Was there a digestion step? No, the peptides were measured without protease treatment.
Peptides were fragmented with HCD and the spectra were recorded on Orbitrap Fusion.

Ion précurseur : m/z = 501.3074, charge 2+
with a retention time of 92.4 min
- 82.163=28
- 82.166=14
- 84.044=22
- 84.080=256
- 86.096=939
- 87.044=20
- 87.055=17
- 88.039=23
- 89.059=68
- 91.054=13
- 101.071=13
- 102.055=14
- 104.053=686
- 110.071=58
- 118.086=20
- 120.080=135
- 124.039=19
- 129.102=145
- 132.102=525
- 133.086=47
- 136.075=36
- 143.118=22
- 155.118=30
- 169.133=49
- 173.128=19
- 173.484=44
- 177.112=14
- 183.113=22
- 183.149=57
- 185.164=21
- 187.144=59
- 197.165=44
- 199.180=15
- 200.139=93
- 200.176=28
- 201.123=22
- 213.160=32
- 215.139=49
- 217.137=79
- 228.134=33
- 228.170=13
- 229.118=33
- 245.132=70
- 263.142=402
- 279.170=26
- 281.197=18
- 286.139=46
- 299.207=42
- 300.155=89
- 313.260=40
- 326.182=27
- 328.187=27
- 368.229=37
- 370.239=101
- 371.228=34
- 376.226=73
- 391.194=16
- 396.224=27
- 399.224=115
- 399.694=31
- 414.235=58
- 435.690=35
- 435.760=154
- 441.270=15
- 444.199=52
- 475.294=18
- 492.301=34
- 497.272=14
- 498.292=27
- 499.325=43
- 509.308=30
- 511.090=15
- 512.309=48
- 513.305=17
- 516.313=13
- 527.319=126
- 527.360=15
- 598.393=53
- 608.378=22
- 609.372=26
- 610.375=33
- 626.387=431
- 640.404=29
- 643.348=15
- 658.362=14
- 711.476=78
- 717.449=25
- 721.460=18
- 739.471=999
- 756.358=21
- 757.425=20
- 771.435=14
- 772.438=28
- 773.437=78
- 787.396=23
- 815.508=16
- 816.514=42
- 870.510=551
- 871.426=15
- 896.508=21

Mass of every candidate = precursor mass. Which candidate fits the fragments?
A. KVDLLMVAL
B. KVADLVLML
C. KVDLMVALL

Which one? B, KVADLVLML. b and y ions matched to peaks: 4 for A, 13 for B and 5 for C.

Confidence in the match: secure
Annotated peaks: 739.471 [b7], 86.096 [L/I immonium], 104.053 [M immonium], 870.510 [b8], 132.102 [y1], 626.387 [b6], 263.142 [y2], 84.080 [K-NH3 immonium], 435.760 [b8++], 527.319 [b5], 399.224 [internal-VADL], 370.239 [b7++], 300.155 [internal-ADL], 711.476 [a7], 376.226 [y3], 245.132 [y2-H2O], 414.235 [b4], 598.393 [a6], 286.139 [internal-VAD], 499.325 [a5], 299.207 [b3], 492.301 [prec-H2O++], 229.118 [internal-DL], 213.160 [internal-LV], 509.308 [b5-H2O], 200.176 [a2], 396.224 [b4-H2O], 328.187 [internal-DLV], 88.039 [D immonium], 201.123 [internal-DL-CO], 608.378 [b6-H2O], 185.164 [internal-LV-CO], 281.197 [b3-H2O], 721.460 [b7-H2O], 475.294 [y4], 441.270 [internal-DLVL], 228.170 [b2]